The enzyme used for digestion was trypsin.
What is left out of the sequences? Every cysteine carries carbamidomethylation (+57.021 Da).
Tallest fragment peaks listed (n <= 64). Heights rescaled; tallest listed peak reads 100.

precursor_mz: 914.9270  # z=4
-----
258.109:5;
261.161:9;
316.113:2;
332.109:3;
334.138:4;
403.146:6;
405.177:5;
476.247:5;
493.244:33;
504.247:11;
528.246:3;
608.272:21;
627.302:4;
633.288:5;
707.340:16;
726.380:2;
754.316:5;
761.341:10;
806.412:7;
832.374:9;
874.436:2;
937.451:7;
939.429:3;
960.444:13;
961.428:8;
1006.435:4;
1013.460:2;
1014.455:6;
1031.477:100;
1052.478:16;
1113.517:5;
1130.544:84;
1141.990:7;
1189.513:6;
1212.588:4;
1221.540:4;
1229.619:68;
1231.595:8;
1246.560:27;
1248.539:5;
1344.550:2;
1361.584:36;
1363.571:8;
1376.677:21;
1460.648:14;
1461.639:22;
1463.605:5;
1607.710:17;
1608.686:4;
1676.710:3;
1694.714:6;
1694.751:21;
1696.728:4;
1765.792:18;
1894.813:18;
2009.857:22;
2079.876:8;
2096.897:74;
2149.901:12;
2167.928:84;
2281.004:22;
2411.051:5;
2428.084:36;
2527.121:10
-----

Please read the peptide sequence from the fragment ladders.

The precursor appears at m/z 914.9270 with charge 4+; its neutral mass is 3655.679 Da.

y ions, from the C-terminus, starting at water plus a proton (19.018):
y? 493.244: +474.226 = an unassigned stretch
y? 608.272: +115.028 = D
y? 707.340: +99.068 = V
y? 806.412: +99.072 = V
y? 937.451: +131.039 = M
y? 1052.478: +115.027 = D
y? 1246.560: +194.082 = a gap that may be G + H (this step gives no order)
y? 1361.584: +115.024 = tentatively D
y? 1460.648: +99.064 = V
y? 1607.710: +147.062 = F
y? 1694.751: +87.041 = S
y? 1765.792: +71.041 = A
y? 2009.857: +244.065 = a gap that may be D + E (this step gives no order)
y? 2096.897: +87.040 = S
y? 2167.928: +71.031 = A
y? 2281.004: +113.076 = L/I
y? 2428.084: +147.080 = F
From the final y ion to the whole peptide (MH+): 1228.60 = an unassigned stretch

b ladder, read from the N-terminal end, beginning with a proton (1.007):
b? 334.138: +333.131 = a gap that may be F + W, or M(+15.99) + W (this step gives no order)
b? 405.177: +71.039 = A
b? 504.247: +99.070 = V
b? 633.288: +129.041 = E
b? 761.341: +128.053 = Q
b? 832.374: +71.033 = A
b? 960.444: +128.070 = Q
b? 1031.477: +71.033 = A
b? 1130.544: +99.067 = V
b? 1229.619: +99.075 = V
b? 1376.677: +147.058 = F

The steps fix <gap 333.131>AVEQAQAVVFLAS<gap 244.065>ASFV<gap 115.024><gap 194.082>DMVVD<gap 474.226>, where a mass stands for residues that they leave open. Mass does not tell L from I, so L stands for either.

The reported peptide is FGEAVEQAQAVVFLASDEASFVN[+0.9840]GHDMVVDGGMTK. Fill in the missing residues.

Gap 333.131 -> FGE (333.132)
Gap 244.065 -> DE (244.070)
Gap 115.024 -> N[+0.9840] (115.027)
Gap 194.082 -> GH (194.080)
Gap 474.226 -> GGMTK (474.226)
Calculated mass 3655.681 Da; observed 3655.679 Da.

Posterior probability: 99%
Assignments: int EQ at 258.109, int FL at 261.161, int DEA at 316.113, int SDE at 332.109, b3 at 334.138, int ASDE at 403.146, b4 at 405.177, a5 at 476.247, y5 at 493.244, b5 at 504.247, y6 at 608.272, b6 at 633.288, y7 at 707.340, b7 at 761.341, y8 at 806.412, b8 at 832.374, y9 at 937.451, b9 at 960.444, b10-18 at 1013.460, b10-17 at 1014.455, b10 at 1031.477, y10 at 1052.478, b11-17 at 1113.517, b11 at 1130.544, y11 at 1189.513, b12-17 at 1212.588, b12 at 1229.619, y12 at 1246.560, y13-17 at 1344.550, y13 at 1361.584, b13 at 1376.677, y14 at 1460.648, y14+i at 1461.639, y15 at 1607.710, y16-18 at 1676.710, y16 at 1694.751, b33-17^2 at 1696.728, y17 at 1765.792, y18 at 1894.813, y19 at 2009.857, y20-17 at 2079.876, y20 at 2096.897, y21-18 at 2149.901, y21 at 2167.928, y22 at 2281.004, y23-17 at 2411.051, y23 at 2428.084, y24 at 2527.121